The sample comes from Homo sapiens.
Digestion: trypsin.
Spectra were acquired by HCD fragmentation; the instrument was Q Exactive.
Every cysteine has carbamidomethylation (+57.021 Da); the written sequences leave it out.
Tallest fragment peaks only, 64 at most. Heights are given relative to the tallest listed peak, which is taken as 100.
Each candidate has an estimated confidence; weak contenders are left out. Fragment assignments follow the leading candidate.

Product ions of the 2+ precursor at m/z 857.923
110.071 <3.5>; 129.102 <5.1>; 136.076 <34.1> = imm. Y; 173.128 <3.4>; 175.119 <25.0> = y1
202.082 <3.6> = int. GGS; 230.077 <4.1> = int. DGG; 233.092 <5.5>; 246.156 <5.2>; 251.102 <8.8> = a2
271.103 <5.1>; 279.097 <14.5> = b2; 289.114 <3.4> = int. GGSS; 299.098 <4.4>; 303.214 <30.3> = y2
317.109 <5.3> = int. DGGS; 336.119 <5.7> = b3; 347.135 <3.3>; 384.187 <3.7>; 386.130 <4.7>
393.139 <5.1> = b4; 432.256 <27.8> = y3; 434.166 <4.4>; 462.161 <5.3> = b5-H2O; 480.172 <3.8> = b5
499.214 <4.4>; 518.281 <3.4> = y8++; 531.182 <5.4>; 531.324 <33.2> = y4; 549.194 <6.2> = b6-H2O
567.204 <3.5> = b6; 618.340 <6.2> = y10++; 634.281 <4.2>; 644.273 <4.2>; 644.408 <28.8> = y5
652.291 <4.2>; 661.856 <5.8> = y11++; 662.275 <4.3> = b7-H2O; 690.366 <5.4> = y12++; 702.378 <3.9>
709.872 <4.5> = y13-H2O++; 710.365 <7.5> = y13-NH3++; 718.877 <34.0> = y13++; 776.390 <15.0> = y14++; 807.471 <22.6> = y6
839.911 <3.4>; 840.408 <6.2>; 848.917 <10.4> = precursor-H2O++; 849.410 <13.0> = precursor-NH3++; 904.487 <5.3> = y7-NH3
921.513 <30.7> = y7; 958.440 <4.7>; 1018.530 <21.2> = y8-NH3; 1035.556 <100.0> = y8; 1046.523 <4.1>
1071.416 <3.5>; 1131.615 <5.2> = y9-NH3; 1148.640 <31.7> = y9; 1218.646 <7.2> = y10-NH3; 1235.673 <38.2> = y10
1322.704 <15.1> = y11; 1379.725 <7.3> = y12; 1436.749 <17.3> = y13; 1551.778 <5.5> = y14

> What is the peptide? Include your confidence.
  YDGGSSINNYIVEKR (0.99)

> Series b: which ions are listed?
b2, b3, b4, b5 and b6.